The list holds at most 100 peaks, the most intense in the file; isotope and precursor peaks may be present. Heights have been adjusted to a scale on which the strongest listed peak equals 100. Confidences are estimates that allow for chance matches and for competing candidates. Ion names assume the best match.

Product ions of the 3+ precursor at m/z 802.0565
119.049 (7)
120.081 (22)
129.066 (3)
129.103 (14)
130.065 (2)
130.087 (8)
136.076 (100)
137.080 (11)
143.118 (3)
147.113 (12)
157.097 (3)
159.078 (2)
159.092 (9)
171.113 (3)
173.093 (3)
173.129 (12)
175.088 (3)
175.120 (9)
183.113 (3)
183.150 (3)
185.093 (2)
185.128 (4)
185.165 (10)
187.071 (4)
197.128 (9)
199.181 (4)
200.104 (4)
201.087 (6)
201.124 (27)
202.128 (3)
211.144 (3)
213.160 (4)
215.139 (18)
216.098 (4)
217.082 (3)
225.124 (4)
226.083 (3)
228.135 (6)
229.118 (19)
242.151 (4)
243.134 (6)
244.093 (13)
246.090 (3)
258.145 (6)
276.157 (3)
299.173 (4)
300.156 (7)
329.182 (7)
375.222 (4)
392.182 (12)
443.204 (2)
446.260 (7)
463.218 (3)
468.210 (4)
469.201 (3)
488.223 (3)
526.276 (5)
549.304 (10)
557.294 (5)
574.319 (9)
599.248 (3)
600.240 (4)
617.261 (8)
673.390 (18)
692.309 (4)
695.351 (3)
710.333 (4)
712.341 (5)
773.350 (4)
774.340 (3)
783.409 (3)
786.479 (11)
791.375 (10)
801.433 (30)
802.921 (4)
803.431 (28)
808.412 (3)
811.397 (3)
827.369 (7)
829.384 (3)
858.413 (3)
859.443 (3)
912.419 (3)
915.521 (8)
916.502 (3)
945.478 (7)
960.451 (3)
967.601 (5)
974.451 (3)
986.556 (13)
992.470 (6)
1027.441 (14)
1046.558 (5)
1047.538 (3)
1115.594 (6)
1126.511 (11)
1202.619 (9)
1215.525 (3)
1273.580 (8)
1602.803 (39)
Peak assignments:
ion	m/z
y1 +K	147.113
y2 +E	276.157
y3 +V	375.222
y4 +A	446.260
y5 +Q	574.319
y6 +V	673.390
y7 +I	786.479
y8 +E	915.521
y9 +A	986.556
y10 +E	1115.594
y11 +S	1202.619
b2 +EI	243.134
b5 +ENM	617.261
b7 +IQ	858.413
y1-H2O	129.103
y1-NH3	130.087
y2-H2O	258.145
y5-NH3	557.294
y10-H2O^2	549.304
b2-H2O	225.124
b4-H2O	468.210
b4-NH3	469.201
b5-H2O	599.248
b5-NH3	600.240
b6-H2O	712.341
a2	215.139
internal VQA	299.173
internal AVE	300.156
Interpretation: EIENMIQDQTSEAEIVQAVEK
Posterior probability: 99%
Other candidates: none
Calculated mass: 2403.1475 Da | From protein: Prosaposin (psap, E7FCT1) | Species: Danio rerio | Neutral mass: 2403.148 Da

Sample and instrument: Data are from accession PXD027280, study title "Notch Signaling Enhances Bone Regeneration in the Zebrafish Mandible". organism=Danio rerio. The sample: material: regenerating mandible tissue. Proteins were digested with trypsin. The data come from Q Exactive HF. Peaks come from MaxQuant's processed lists, in which most multiply charged fragments are given as 1+.